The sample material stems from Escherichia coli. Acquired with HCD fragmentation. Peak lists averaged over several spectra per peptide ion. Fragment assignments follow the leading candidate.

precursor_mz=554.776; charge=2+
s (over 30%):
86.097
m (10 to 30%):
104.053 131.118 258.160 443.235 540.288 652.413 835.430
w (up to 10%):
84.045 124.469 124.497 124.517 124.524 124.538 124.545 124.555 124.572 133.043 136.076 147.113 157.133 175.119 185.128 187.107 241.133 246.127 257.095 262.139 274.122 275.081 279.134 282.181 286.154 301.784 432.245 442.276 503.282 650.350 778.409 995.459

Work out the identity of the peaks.
- y1 +K, 147.113
- y2 +D, 262.139
- y4 +GL, 432.245
- y5 +A, 503.282
- y6 +F, 650.350
- y8 +GA, 778.409
- y9 +G, 835.430
- y10 +C[Carbamidomethyl], 995.459
- b2 +IC[Carbamidomethyl], 274.122
- a2, 246.127
- int C[Carbamidomethyl]GG, 275.081
- imm L/I, 86.097
- imm C(cam), 133.043

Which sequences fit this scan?
IC[Carbamidomethyl]GGAFAGLDK, high, 99%